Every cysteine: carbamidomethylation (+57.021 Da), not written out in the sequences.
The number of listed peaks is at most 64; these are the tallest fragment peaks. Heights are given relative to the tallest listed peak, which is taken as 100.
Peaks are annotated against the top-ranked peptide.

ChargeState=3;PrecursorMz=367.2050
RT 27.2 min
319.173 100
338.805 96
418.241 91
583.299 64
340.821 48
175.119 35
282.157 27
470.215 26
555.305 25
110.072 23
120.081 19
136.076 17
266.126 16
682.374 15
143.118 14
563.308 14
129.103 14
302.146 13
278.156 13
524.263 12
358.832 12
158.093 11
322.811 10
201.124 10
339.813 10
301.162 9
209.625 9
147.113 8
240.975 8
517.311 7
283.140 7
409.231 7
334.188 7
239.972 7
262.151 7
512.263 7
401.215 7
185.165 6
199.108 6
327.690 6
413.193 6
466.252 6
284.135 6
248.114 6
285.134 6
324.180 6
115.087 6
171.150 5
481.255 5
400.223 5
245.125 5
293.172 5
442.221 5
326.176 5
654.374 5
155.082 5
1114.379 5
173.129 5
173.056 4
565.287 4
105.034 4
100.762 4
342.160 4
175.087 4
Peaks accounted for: 175.119 is y(1) +R; 262.151 is y(2) +S; 319.173 is y(3) +G; 418.241 is y(4) +V; 209.625 is y(4) 2+; 517.311 is y(5) +V; 266.126 is b(3) +AGH; 413.193 is b(4) +F; 470.215 is b(5) +G; 583.299 is b(6) +L; 682.374 is b(7) +V; 158.093 is y(1)-NH3; 245.125 is y(2)-NH3; 301.162 is y(3)-H2O; 302.146 is y(3)-NH3; 401.215 is y(4)-NH3; 409.231 is y(8)-NH3 2+; 248.114 is b(3)-H2O; 565.287 is b(6)-H2O; 442.221 is a(5); 555.305 is a(6); 654.374 is a(7); 285.134 is internal HF; 110.072 is imm H; 120.081 is imm F
Peptide candidates: {"AGHFGLVVGSR": 0.99}
Modified residues: none
Formula: C49H78N16O13
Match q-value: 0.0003
Protein's organism: Mycobacterium tuberculosis
Neutral mass: 1098.593 Da
Stretches of unproven order: A1-H3

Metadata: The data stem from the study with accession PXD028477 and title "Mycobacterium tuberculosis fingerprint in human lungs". Organisms in this study: Homo sapiens and Mycobacterium tuberculosis H37Rv. Sample details: material: exhaled breath condensate; extract: total protein, trypsin digest. Proteins were proteolysed with trypsin. Spectra were acquired on Q Exactive HF-X.